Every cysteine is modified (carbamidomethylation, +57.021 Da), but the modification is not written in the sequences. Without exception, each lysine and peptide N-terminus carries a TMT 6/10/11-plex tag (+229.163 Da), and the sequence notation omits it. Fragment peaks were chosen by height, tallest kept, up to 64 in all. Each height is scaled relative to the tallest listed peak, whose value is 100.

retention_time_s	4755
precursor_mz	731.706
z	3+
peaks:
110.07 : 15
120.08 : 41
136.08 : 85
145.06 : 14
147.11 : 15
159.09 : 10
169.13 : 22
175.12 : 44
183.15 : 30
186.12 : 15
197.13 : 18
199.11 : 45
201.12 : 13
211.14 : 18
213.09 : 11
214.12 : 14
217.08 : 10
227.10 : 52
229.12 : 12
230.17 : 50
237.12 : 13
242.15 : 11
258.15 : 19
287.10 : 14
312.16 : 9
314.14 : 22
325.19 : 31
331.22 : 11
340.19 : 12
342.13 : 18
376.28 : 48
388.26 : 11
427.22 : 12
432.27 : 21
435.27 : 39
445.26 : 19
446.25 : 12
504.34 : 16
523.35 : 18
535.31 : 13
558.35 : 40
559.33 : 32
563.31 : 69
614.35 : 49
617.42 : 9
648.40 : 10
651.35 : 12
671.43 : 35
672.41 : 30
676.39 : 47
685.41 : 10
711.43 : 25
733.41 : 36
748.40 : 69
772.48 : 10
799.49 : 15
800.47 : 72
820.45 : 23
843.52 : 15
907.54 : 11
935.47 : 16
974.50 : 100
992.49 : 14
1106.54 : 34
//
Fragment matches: 175.12 = y1, 435.27 = y3, 651.35 = y5, 748.40 = y6, 974.50 = y8, 331.22 = b1, 432.27 = b2, 563.31 = b3, 676.39 = b4, 733.41 = b5, 820.45 = b6, 935.47 = b7, 992.49 = b8, 1106.54 = b9, 535.31 = a3, 648.40 = a4, 258.15 = internal LGS, 287.10 = internal N[Deamidated]GN, 314.14 = internal PTD, 325.19 = internal NIP, 340.19 = internal IPE, 427.22 = internal PTDL, 120.08 = immonium F, 230.17 = tag ion
Top hit: TTMLGSN[Deamidated]GNIPEPTDLFR, 99%
Mods: deamidation on N7
Elemental formula: C92[13C]4H154N23[15N]O32S
Theoretical neutral mass: 2192.0986 Da
Share of listed intensity explained: 45%
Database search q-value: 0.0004
Protein: NAD kinase 2, mitochondrial (Nadk2, A0A0B4KEG0)
Protein's organism: Drosophila melanogaster
Order taken from the database: P11-E12, T14-D15, L16-F17

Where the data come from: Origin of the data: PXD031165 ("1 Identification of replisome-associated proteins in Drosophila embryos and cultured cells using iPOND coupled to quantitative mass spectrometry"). Source organism: Drosophila melanogaster. Digestion: trypsin. Ions fragmented via HCD.